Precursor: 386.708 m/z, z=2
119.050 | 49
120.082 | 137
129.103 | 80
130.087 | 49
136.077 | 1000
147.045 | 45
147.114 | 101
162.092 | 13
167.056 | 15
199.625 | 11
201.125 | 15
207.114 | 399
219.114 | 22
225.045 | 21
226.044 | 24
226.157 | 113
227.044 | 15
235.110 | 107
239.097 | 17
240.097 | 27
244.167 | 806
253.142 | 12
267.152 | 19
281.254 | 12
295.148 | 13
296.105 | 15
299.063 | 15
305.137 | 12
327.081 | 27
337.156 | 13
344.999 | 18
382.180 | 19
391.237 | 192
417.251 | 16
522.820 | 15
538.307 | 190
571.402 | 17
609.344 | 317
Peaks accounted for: 147.114 y(1) +K, 244.167 y(2) +P, 391.237 y(3) +F, 538.307 y(4) +F, 609.344 y(5) +A, 235.110 b(2) +YA, 382.180 b(3) +F, 129.103 y(1)-18, 130.087 y(1)-17, 226.157 y(2)-18, 207.114 a(2), 219.114 internal AF, 267.152 internal FF-28, 295.148 internal FF, 120.082 imm(F), 136.077 imm(Y)
Candidates, best first:
1. YAFFPK [0.98]
PTMs: none
Monoisotopic mass: 771.3956 Da
Share of listed intensity explained: 89%
From protein: Arachidonate 12-lipoxygenase, 12R-type (ALOX12B, O75342)
Species: Homo sapiens
Residues the ladder does not order: none

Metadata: The sample analysed here came from Homo sapiens. The sample was digested using trypsin. Which fragmentation method? HCD.